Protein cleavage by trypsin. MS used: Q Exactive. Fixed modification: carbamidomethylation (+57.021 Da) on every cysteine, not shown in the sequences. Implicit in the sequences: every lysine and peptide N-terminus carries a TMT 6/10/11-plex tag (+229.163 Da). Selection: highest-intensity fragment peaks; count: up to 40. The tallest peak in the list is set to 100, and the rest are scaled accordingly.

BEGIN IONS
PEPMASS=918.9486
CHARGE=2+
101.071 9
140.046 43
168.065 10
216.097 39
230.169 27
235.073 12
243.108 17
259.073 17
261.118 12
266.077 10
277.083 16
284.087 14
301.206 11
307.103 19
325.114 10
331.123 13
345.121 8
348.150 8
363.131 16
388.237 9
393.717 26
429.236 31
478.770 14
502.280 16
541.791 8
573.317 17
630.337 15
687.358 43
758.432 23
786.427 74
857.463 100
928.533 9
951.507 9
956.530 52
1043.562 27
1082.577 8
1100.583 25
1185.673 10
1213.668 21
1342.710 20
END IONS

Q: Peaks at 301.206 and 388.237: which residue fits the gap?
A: The gap amounts to 87.031; the matching residue is serine (S) at residue mass 87.032.

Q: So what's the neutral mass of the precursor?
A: With 1.00728 as the proton mass, (m/z − 1.00728) × 2 = 1835.883 Da.

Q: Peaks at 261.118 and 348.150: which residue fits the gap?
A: The separation is 87.032, consistent with serine (S) at residue mass 87.032.

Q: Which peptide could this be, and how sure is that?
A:
- ASNAGGVAVSGLEM[Oxidation]SQN	99%

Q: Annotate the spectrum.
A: 857.46 b8, 786.43 b7, 956.53 b9, 687.36 b6, 216.10 internal SQ, 230.17 intact tag, 1043.56 b10, 1100.58 b11, 758.43 a7, 1213.67 b12, 1342.71 b13, 243.11 y2-H2O, 259.07 internal EM[Oxidation]-H2O, 573.32 b4, 363.13 internal M[Oxidation]SQ, 277.08 internal EM[Oxidation], 502.28 b3, 630.34 b5, 331.12 y3-NH3, 235.07 internal M[Oxidation]S, 261.12 y2, 301.21 b1, 1185.67 a12, 928.53 a9, 388.24 b2, 101.07 imm. Q, 1082.58 b11-H2O, 345.12 internal M[Oxidation]SQ-H2O, 348.15 y3

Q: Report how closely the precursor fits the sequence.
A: The calculated m/z comes out at 918.9516, for an error of -3.3 ppm.

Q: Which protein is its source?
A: Glutamate dehydrogenase (NEMVEDRAFT_v1g227888, A7RFX2), residues 377 to 393; number of other genes with the same peptide: 2.

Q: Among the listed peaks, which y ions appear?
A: y2 and y3.